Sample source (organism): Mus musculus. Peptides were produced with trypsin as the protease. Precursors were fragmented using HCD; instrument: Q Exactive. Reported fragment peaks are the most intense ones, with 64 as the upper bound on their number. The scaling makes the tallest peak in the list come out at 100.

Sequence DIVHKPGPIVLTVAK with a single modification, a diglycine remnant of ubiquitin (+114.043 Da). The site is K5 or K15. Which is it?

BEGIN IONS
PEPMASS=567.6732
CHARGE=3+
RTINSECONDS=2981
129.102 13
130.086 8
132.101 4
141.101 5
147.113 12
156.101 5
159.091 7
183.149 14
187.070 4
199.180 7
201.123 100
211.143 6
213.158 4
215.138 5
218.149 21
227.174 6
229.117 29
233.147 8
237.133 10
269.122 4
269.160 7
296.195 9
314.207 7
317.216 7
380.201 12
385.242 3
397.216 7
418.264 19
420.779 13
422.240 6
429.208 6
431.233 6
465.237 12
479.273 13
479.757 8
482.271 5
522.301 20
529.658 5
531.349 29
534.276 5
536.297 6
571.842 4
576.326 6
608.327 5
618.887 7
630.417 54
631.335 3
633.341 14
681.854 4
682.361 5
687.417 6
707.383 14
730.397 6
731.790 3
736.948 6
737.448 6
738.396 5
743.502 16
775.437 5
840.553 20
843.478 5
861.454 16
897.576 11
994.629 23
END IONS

y5 at 531.349, y6 at 630.417 and y10 at 994.629 can be matched with the modification on K5, but not with it on K15. The site is K5, and the peptide is written DIVHK[GG]PGPIVLTVAK.

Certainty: 99%
Peak identities:
129.102 y1-18
130.086 y1-17
147.113 y1
183.149 int. PI-28
201.123 a2
211.143 int. PI
213.158 int. IV
215.138 int. LT
218.149 y2
229.117 b2
237.133 int. VH
296.195 int. VLT-18
314.207 int. VLT
317.216 y3
380.201 int. HK[GG]
385.242 int. LTVA
397.216 int. K[GG]PG
418.264 y4
420.779 y8^2
431.233 b7^2
479.273 int. VHK[GG]
479.757 b8^2
531.349 y5
534.276 int. HK[GG]PG
536.297 b9^2
576.326 int. VHK[GG]P
618.887 y11^2
630.417 y6
687.417 y12^2
707.383 b5
736.948 y13^2
737.448 y13^2 M+1
743.502 y7
840.553 y8
861.454 b7
897.576 y9
994.629 y10